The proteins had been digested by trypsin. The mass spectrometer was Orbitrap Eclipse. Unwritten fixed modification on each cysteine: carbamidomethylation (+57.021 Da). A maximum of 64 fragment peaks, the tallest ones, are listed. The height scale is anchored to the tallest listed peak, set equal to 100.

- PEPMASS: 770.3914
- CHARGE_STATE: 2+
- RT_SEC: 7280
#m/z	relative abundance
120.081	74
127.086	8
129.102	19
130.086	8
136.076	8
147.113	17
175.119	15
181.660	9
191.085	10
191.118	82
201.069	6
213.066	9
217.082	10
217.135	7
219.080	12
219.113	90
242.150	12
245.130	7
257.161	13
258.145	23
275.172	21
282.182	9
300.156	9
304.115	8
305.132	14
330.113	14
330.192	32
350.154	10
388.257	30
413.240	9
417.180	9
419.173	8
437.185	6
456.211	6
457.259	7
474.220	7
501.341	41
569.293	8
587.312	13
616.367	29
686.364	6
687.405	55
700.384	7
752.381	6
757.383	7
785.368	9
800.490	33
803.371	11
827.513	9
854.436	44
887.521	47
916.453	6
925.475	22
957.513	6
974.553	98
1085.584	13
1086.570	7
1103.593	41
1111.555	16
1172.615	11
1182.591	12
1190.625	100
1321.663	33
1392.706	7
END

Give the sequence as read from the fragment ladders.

Converting the precursor at m/z 770.3914 (2+) to neutral mass gives 1538.768 Da.

Reading from the C-terminal end, the y series starts at water plus a proton (19.018):
y1 147.113: +128.095 = K
y2 275.172: +128.059 = Q
y3 388.257: +113.085 = L/I
y4 501.341: +113.084 = L/I
y5 616.367: +115.026 = D
y6 687.405: +71.038 = A
y7 800.490: +113.085 = L/I
y8 887.521: +87.031 = S
y9 974.553: +87.032 = S
y10 1103.593: +129.040 = E
y11 1190.625: +87.032 = S
y12 1321.663: +131.038 = M
y13 1392.706: +71.043 = A
End of the y ladder to MH+: 147.07 = F

The b-ion series, read from the N-terminus, with a start of 1.007 (one proton):
b2 219.113: +218.106 = a mass that would fit A + F
b3 350.154: +131.041 = M
b4 437.185: +87.031 = S

Peptide matched to the spectrum: FAMSESSLADLLQK, computed mass 1538.765 Da. Caveat: nothing in these steps tells L from I.

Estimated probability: 0.99
Ions assigned:
mz,ion
120.081,imm(F)
129.102,y(1)-H2O
130.086,y(1)-NH3
147.113,y(1)
191.085,internal MS-CO
191.118,a(2)
201.069,internal MS-H2O
217.082,internal SE
219.080,internal MS
219.113,b(2)
242.150,internal LQ
257.161,y(2)-H2O
258.145,y(2)-NH3
275.172,y(2)
300.156,internal LAD
304.115,internal SES
350.154,b(3)
388.257,y(3)
413.240,internal LADL
419.173,b(4)-H2O
437.185,b(4)
501.341,y(4)
616.367,y(5)
687.405,y(6)
800.490,y(7)
887.521,y(8)
974.553,y(9)
1085.584,y(10)-H2O
1086.570,y(10)-NH3
1103.593,y(10)
1172.615,y(11)-H2O
1190.625,y(11)
1321.663,y(12)
1392.706,y(13)